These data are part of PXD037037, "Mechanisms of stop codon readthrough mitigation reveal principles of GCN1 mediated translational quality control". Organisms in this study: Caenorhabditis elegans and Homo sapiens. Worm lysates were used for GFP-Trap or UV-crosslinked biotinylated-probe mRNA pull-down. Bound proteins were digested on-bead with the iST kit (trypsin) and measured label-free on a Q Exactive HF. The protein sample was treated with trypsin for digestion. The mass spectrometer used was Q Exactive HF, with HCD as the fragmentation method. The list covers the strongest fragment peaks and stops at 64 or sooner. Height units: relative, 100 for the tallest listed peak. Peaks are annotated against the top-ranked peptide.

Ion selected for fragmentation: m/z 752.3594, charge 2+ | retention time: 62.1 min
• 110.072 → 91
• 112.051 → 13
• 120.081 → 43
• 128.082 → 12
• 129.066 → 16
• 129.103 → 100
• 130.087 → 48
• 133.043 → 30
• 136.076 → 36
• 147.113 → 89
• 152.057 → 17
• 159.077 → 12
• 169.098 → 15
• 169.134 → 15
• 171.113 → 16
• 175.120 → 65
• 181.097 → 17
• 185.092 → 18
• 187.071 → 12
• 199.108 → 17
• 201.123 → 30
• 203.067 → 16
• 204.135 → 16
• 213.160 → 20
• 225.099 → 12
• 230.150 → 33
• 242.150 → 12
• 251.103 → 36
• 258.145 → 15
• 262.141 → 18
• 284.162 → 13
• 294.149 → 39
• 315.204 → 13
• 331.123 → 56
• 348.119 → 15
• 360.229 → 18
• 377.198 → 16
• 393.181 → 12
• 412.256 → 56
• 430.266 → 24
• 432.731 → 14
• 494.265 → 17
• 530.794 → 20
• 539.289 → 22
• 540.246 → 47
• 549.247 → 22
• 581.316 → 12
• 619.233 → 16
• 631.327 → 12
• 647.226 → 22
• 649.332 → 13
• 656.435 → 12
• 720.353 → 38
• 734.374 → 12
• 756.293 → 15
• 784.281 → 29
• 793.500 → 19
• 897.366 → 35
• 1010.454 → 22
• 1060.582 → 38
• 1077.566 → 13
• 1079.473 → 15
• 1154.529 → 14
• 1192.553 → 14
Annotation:
147.113,y1 +K
294.149,y2 +M[+15.9949]
494.265,y4 +SL
647.226,b5
784.281,b6 +H
897.366,b7 +L
1010.454,b8 +I
549.247,b9^2 +S
129.103,y1-18
130.087,y1-17
230.150,y2-64
430.266,y4-64
656.435,y6-64
1079.473,b9-18
540.246,b9-18^2
1192.553,b10-18
251.103,a2
619.233,a5
756.293,a6
110.072,imm H
133.043,imm C(cam)
136.076,imm Y
Proposed peptides:
1) DYC[+57.0215]AHHLISLM[+15.9949]K: secure, 99%
PTMs: carbamidomethylation on C3 and oxidation on M11; Calculated mass: 1502.7010 Da; Share of listed intensity explained: 48%; Backbone bonds with an ion: 7 of 11; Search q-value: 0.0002; From protein: NADH dehydrogenase [ubiquinone] 1 beta subcomplex subunit 7 (ndub-7, P90789); Organism: Caenorhabditis elegans; Observed mass: 1502.704 Da